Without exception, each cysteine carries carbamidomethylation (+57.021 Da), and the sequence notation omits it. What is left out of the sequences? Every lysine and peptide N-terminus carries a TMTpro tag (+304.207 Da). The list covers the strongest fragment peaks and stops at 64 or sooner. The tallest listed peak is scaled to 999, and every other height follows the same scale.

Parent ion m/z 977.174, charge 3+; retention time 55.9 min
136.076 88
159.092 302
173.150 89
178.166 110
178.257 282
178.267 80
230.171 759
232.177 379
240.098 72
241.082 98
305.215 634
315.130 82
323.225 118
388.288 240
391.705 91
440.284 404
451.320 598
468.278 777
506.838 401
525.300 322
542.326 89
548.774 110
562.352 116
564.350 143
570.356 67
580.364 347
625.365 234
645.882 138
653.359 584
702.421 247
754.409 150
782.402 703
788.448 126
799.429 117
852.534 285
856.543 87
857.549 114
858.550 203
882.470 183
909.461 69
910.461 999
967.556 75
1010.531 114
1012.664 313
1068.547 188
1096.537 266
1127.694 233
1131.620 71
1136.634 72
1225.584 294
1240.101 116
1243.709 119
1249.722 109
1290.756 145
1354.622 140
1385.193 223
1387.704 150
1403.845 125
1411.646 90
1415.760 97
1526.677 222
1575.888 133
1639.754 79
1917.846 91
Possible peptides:
- YGQEQWEEGDLYDKEK - 99%
Formula: C113[13C]21H200N24[15N]6O42 | Calculated mass: 2928.4963 Da | Bonds covered: 15 of 15 | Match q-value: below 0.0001
Peak assignments:
immonium Y: 136.08
immonium W: 159.09
tag ion: 305.22
internal GQE: 315.13
a1: 440.28
y1: 451.32
b1: 468.28
y3++: 506.84
b2: 525.30
y2-H2O: 562.35
y4++: 564.35
y2: 580.36
a3: 625.37
y5++: 645.88
b3: 653.36
y6++: 702.42
a4: 754.41
b4: 782.40
y8++: 788.45
a5: 882.47
b5: 910.46
y11++: 1010.53
y3: 1012.66
a6: 1068.55
b6: 1096.54
y4: 1127.69
b7: 1225.58
b15++: 1240.10
y5: 1290.76
b8: 1354.62
y6: 1403.85
b9: 1411.65
b10: 1526.68
y8: 1575.89
b11: 1639.75
b13: 1917.85

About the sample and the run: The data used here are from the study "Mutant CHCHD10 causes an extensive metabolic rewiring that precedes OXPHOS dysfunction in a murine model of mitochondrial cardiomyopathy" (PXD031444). Sample species: Mus musculus. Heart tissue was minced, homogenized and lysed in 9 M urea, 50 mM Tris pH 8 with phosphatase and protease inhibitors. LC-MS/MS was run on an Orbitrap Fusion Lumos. Experimental condition: material: heart. The sample was digested using trypsin. Setup: Orbitrap Fusion Lumos, HCD.